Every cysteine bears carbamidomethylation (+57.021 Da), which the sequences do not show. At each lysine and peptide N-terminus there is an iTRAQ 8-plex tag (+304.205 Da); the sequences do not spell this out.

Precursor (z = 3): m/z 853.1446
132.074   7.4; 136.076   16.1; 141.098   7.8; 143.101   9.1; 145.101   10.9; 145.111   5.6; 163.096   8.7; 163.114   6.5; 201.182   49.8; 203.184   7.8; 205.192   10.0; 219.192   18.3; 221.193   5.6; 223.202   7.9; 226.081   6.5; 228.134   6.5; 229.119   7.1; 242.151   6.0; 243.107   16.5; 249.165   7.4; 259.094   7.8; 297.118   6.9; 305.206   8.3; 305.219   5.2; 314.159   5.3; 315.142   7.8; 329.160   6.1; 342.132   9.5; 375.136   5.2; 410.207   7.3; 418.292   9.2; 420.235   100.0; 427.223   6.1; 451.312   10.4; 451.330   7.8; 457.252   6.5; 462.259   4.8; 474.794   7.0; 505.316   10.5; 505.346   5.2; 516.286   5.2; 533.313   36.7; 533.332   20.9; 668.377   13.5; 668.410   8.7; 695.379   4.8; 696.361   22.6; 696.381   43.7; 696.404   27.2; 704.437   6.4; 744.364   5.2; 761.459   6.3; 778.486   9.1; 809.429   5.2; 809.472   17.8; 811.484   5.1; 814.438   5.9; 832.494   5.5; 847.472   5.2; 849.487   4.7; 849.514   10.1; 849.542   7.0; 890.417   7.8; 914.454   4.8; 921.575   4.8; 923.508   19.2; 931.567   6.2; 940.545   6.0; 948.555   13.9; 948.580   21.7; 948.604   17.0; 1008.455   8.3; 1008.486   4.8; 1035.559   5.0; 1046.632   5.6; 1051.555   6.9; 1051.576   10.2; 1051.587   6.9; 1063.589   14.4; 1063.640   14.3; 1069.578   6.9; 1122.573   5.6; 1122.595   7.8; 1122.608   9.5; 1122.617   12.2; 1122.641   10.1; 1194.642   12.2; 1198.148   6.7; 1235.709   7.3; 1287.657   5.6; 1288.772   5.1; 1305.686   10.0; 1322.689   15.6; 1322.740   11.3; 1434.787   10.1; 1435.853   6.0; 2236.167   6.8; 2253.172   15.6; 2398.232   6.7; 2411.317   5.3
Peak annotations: y1 (451.312), y4 (778.486), y5 (849.514), y6 (948.580), y6 2+ (474.794), y7 (1063.589), y8 (1194.642), y9 (1322.740), y16 2+ (1069.578), b1 (420.235), b2 (533.332), b3 (696.381), b4 (809.472), b5 (923.508), b6 (1051.576), b7 (1122.608), b8 (1235.709), y3-NH3 (704.437), y4-NH3 (761.459), y5-NH3 (832.494), y6-NH3 (931.567), y9-NH3 (1305.686), y12-NH3 2+ (809.429), a2 (505.316), a3 (668.377), parent-NH3 3+ (847.472), int. VAG (228.134), int. AGN (243.107), immonium Y (136.076)
Proposed peptide: DLYINQAIQMDVAGNRK - secure
Modifications: only the fixed ones | Elemental formula: C97[13C]14H185N31[15N]2O33S | Error: +6.9 ppm | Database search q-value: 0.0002 | Precursor neutral mass: 2556.412 Da

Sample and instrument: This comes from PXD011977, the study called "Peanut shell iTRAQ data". Derived from Arachis hypogaea. Experimental condition: run type: fraction series; material: shell; extract: high-pH reversed-phase peptide fraction; itraq channels: mixed treatment conditions. The protease here was trypsin. Mass spectrometer used: TripleTOF 5600.